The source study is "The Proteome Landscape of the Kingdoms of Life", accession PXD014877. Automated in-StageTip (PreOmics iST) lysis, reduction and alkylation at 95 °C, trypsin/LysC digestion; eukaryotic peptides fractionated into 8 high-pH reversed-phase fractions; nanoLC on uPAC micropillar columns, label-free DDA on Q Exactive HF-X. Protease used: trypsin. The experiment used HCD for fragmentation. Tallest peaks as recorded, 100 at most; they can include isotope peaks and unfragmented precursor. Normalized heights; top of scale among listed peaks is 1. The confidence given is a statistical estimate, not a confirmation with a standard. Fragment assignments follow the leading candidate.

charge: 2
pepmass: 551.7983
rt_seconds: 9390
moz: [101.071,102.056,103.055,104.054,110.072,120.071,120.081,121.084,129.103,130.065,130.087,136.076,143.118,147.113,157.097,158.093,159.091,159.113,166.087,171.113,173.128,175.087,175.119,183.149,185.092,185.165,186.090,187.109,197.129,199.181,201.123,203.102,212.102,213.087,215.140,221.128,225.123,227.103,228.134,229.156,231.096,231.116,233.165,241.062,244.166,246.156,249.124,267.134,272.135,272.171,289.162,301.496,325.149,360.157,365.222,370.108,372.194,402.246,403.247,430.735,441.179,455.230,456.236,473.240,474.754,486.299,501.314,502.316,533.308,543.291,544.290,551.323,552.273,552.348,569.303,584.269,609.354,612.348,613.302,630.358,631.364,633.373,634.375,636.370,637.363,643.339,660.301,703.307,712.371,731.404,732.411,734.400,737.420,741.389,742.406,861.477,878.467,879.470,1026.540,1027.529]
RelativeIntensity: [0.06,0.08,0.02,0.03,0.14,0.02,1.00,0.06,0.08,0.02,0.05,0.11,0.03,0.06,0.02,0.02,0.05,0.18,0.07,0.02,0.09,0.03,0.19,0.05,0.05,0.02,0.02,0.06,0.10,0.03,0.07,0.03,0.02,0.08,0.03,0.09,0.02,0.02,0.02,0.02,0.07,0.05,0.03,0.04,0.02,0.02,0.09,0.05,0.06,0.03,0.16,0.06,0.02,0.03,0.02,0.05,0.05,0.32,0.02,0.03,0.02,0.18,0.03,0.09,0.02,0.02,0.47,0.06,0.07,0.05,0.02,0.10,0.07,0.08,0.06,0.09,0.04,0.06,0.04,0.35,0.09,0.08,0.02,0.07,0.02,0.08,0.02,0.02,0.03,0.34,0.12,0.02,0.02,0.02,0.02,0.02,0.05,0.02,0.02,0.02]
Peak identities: 101.071: immonium Q, 102.056: immonium E, 120.081: immonium F, 121.084: immonium F iso1, 158.093: y1-17, 175.119: y1, 197.129: a2, 203.102: int(TE-28), 213.087: int(TE-18), 221.128: int(FT-28), 225.123: b2, 228.134: int(IN), 231.096: int(TE), 249.124: int(FT), 272.135: y2-17, 289.162: y2, 372.194: b3, 402.246: y3, 403.247: y3 iso1, 430.735: y7-18^2, 455.230: b4-18, 456.236: b4-18 iso1, 473.240: b4, 501.314: y4, 502.316: y4 iso1, 543.291: precursor-17^2, 584.269: b5-18, 612.348: y5-18, 630.358: y5, 631.364: y5 iso1, 731.404: y6, 732.411: y6 iso1, 878.467: y7, 879.470: y7 iso1
Rank 1: [Gln->pyro-Glu]-QLFTEVINR (confidence 99%)
PTMs: cyclisation to pyroglutamate on the N-terminus
Molecular formula: C50H79N13O15
Precursor error: +0.2 ppm
Share of listed intensity explained: 61%
Cleavages seen: 7 of 8
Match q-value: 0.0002
Species: Gallus gallus
Measured neutral mass: 1101.582 Da